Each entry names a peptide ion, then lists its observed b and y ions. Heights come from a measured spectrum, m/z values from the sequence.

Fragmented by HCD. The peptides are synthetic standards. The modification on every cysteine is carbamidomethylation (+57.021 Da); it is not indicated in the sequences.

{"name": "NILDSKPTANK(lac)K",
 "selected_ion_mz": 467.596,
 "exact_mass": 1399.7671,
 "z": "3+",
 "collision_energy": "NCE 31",
 "mzs": [730.41,587.33,530.79,473.27,147.11,228.13,456.25,365.71,532.31,347.23,461.27,945.54,429.76,231.14,633.36,341.22,858.50,1060.56,768.43,671.37],
 "intensities": [100.0,77.6,35.5,33.9,31.6,31.1,19.4,14.3,11.6,10.9,8.8,8.3,7.4,5.1,4.9,2.8,1.9,1.9,1.7,0.4],
 "assignment": ["y6","y10 2+","y9 2+","y8 2+","y1","b2","b4","y6 2+","y4","y2","y3","y8","y7 2+","y3 2+","y5","b3","y7","y9","b7","b6"]}

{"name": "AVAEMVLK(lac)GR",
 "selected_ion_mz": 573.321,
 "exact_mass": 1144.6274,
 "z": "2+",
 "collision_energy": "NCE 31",
 "mzs": [171.11,175.12,975.53,545.34,904.49,775.45,644.41,432.26,242.15,232.14,371.19,714.39,601.30,1074.60],
 "intensities": [100.0,91.7,73.9,61.4,48.7,41.5,36.4,35.7,35.1,28.3,11.5,5.4,2.0,1.7],
 "assignment": ["b2","y1","y8","y4","y7","y6","y5","y3","b3","y2","b4","b7","b6","y9"]}

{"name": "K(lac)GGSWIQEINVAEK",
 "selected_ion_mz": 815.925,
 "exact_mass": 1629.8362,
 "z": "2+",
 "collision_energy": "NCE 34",
 "mzs": [930.49,1043.57,347.19,258.14,315.17,147.11,802.43,673.39,560.30,402.20,1229.65,1430.73,1284.66,446.26,276.16,588.28,1373.71,1316.68,1185.59,701.36,829.42,958.46,1355.70,479.74],
 "intensities": [100.0,95.7,83.6,80.3,78.8,66.0,61.3,56.9,54.5,42.9,37.9,32.9,29.4,27.5,26.7,22.1,21.2,17.9,15.2,10.0,9.9,8.9,8.7,7.7],
 "assignment": ["y8","y9","y3","b2","b3","y1","y7","y6","y5","b4","y10","y13","b11","y4","y2","b5","y12","y11","b10","b6","b7","b8","b12","b8 2+"]}

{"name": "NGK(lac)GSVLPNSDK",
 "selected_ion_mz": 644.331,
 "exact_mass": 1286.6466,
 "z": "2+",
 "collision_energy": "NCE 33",
 "mzs": [560.27,916.47,673.35,859.45,772.42,147.11,349.17,463.21,172.07,262.14,558.80],
 "intensities": [100.0,72.5,30.5,16.6,15.0,14.8,7.8,6.4,3.9,3.2,3.0],
 "assignment": ["y5","y9","y6","y8","y7","y1","y3","y4","b2","y2","y10 2+"]}

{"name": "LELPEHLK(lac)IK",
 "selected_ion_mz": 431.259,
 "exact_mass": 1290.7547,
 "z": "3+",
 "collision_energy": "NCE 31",
 "mzs": [468.78,525.32,243.13,147.11,936.55,710.46,260.20,355.73,460.31,573.40,839.50,516.79,589.84,420.25,582.31,573.33,1032.57,360.19,719.37],
 "intensities": [100.0,42.4,39.6,35.5,23.0,14.1,13.2,12.2,12.0,11.1,9.0,8.0,7.0,3.5,3.1,1.9,1.6,1.6,0.4],
 "assignment": ["y7 2+","y8 2+","b2","y1","y7","y5","y2","y5 2+","y3","y4","y6","b8 2+","y9 2+","y6 2+","b5","b9 2+","b8","b6 2+","b6"]}

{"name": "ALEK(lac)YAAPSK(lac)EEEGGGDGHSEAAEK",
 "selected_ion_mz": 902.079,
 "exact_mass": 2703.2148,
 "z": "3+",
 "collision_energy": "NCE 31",
 "mzs": [943.41,943.41,185.13,1372.56,978.92,347.19,634.30,514.29,147.11,418.23,1243.52,881.41,828.38,894.88,819.42,851.36,314.17,677.35,1114.48,557.74,1885.80,1095.97,748.39,276.16,1461.71,1057.45,824.39,472.21,1000.43,1196.03],
 "intensities": [100.0,100.0,57.7,43.9,38.1,31.6,31.3,23.5,23.3,22.1,22.0,19.5,16.9,16.5,15.2,12.6,12.6,11.6,11.3,10.2,9.6,9.3,8.7,7.7,7.5,6.1,4.6,3.5,3.4,1.6],
 "assignment": ["y18 2+","y9","b2","y14","y19 2+","y3","y6","b4","y1","y4","y13","b16 2+","y8","y17 2+","b7","y16 2+","b3","b5","y12","y12 2+","y18","y21 2+","b6","y2","b12","y11","b14 2+","y9 2+","y10","y22 2+"]}

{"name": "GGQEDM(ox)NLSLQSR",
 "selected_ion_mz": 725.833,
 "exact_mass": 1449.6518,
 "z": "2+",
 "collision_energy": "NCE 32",
 "mzs": [590.33,390.21,175.12,243.11,262.15,703.41,817.45,1208.56,115.05,503.29,964.49,372.15,1079.52,697.32,634.21,1189.52],
 "intensities": [100.0,48.4,38.8,38.3,33.9,25.3,23.0,18.8,18.7,17.4,15.6,15.0,7.5,6.3,3.2,1.9],
 "assignment": ["y5","y3","y1","b3","y2","y6","y7","y10","b2","y4","y8","b4","y9","y12 2+","b6","b11"]}

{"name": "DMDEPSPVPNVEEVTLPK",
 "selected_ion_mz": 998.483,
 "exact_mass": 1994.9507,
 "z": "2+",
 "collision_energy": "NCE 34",
 "mzs": [1125.61,244.17,362.10,247.07,563.31,1321.74,147.11,1505.82,458.30,491.14,815.45,1408.77,686.41,557.37,1028.56,914.52,357.25,753.41,588.20],
 "intensities": [100.0,56.3,51.8,39.9,37.4,23.0,17.5,17.1,14.0,12.0,11.8,10.0,8.6,7.7,7.2,6.6,5.1,3.8,2.4],
 "assignment": ["y10","y2","b3","b2","y10 2+","y12","y1","y14","y4","b4","y7","y13","y6","y5","y9","y8","y3","y14 2+","b5"]}

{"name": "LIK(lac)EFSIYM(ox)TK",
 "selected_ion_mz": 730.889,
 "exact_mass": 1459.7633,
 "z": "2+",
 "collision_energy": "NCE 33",
 "mzs": [905.44,1034.49,558.26,1234.60,758.38,427.29,395.20,227.18,248.16,671.34,617.80,556.33,147.11,703.40,674.35,1347.69],
 "intensities": [100.0,81.3,77.4,75.4,63.3,47.2,37.4,28.0,26.6,20.8,15.0,11.7,11.5,4.0,3.5,3.2],
 "assignment": ["y7","y8","y4","y9","y6","b3","y3","b2","y2","y5","y9 2+","b4","y1","b5","y10 2+","y10"]}

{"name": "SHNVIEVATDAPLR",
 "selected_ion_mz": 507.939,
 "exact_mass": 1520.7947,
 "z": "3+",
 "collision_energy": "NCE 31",
 "mzs": [456.29,680.34,672.37,438.21,571.32,175.12,743.40,385.26,339.14,225.10,779.40,551.29,288.20,390.21,276.15,850.44,340.67,842.47,193.13,569.28,372.21,336.69,971.52,228.65,421.74,1066.52],
 "intensities": [100.0,93.6,68.1,65.5,53.7,47.1,44.5,40.9,40.3,38.8,38.1,36.5,27.4,10.4,10.0,9.7,8.4,7.6,6.9,5.9,3.2,3.1,2.0,2.0,1.7,0.5],
 "assignment": ["y4","b6","y6","b4","y5","y1","y7","y3","b3","b2","b7","b5","y2","b7 2+","b5 2+","b8","b6 2+","y8","y3 2+","b11 2+","y7 2+","y6 2+","y9","y4 2+","y8 2+","b10"]}

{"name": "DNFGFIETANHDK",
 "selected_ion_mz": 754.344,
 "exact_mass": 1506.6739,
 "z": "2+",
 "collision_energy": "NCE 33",
 "mzs": [230.08,814.37,927.45,1131.54,685.33,1074.52,399.20,434.17,513.24,584.28,377.15,1278.61,581.24,262.14,147.11,566.28,639.81,464.23,537.76,694.32,1361.58,681.29],
 "intensities": [100.0,64.7,64.7,60.5,39.5,26.8,24.5,23.0,19.1,16.9,13.6,10.8,10.2,9.5,8.1,4.8,3.7,3.1,2.6,1.5,1.1,0.8],
 "assignment": ["b2","y7","y8","y10","y6","y9","y3","b4","y4","y5","b3","y11","b5","y2","y1","y10 2+","y11 2+","y8 2+","y9 2+","b6","b12","b12 2+"]}

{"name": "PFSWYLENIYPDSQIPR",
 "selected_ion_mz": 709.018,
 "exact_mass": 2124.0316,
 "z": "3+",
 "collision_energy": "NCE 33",
 "mzs": [923.43,812.43,175.12,600.35,975.49,406.72,245.13,681.30,1037.47,715.37,272.17,794.39,332.16],
 "intensities": [100.0,77.0,23.5,21.1,18.6,13.5,10.8,9.2,8.5,7.3,7.0,6.4,4.4],
 "assignment": ["b7","y7","y1","y5","y8","y7 2+","b2","b5","b8","y6","y2","b6","b3"]}